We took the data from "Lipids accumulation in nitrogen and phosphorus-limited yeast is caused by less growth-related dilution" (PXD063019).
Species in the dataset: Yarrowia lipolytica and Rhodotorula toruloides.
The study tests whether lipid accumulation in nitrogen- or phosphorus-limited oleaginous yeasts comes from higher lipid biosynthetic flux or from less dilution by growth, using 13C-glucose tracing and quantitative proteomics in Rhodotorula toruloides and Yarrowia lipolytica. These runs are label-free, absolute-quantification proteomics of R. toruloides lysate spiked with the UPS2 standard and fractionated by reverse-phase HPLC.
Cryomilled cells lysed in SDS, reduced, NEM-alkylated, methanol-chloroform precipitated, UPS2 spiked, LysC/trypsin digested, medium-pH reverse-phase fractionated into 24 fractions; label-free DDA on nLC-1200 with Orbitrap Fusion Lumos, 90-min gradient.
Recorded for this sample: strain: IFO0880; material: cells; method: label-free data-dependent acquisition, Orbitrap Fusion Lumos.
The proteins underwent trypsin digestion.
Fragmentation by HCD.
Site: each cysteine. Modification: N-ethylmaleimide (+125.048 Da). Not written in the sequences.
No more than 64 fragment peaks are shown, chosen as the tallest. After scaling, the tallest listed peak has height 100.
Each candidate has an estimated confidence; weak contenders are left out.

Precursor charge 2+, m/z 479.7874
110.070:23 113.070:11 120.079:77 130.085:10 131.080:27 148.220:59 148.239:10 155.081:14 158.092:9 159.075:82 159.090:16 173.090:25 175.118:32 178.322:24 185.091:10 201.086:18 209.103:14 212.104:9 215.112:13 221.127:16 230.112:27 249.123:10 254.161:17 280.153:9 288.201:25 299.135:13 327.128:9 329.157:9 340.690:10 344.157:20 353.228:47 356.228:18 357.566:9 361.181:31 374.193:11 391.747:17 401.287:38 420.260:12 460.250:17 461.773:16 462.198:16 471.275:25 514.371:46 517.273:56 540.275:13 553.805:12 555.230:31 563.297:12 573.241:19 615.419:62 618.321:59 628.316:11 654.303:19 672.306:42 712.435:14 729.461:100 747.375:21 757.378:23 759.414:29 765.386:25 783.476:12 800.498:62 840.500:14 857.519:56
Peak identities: 131.080 = a2, 158.092 = y1-NH3, 159.075 = b2, 175.118 = y1, 212.104 = b3-H2O, 230.112 = b3, 288.201 = y2, 327.128 = b4-NH3, 344.157 = b4, 356.228 = y6-H2O++, 391.747 = y7-H2O++, 401.287 = y3, 420.260 = y8-H2O++, 471.275 = prec-NH3++, 514.371 = y4, 540.275 = b6-H2O, 615.419 = y5, 712.435 = y6-NH3, 729.461 = y6, 783.476 = y7-NH3, 800.498 = y7, 840.500 = y8-NH3, 857.519 = y8
Candidates, best first:
1. TGANTLLLR	confident
Theoretical neutral mass: 957.5607 Da
Error: -0.5 ppm
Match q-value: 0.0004
Termini: one end was not made by the enzyme